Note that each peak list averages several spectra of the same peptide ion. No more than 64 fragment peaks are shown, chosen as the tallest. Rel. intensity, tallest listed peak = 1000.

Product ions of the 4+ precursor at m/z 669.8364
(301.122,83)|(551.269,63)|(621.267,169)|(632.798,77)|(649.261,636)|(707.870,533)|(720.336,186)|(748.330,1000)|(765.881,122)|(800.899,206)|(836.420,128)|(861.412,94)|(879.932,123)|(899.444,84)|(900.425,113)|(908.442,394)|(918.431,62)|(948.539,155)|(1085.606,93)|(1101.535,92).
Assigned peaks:
948.54,y9
1085.61,y10
707.87,y13++
800.90,y15++
836.42,y16++
879.93,y17++
908.44,y18++
301.12,b2
649.26,b6
748.33,b7
861.41,b8
918.43,b9
899.44,y18-H2O++
900.43,b9-H2O
621.27,a6
720.34,a7
Rank 1: YHGGAYVIGSAADPMTHGYLNALVAK
How sure: highly likely
Elemental formula: C121H182N32O35S; Explained intensity: 92%; Bond coverage: 10 of 25; Stretches of unproven order: Y1-H2, G3-Y6, A12-D13, P14-T16, G18-K26

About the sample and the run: This sample is of Zea mays origin. The fragmentation method was CID.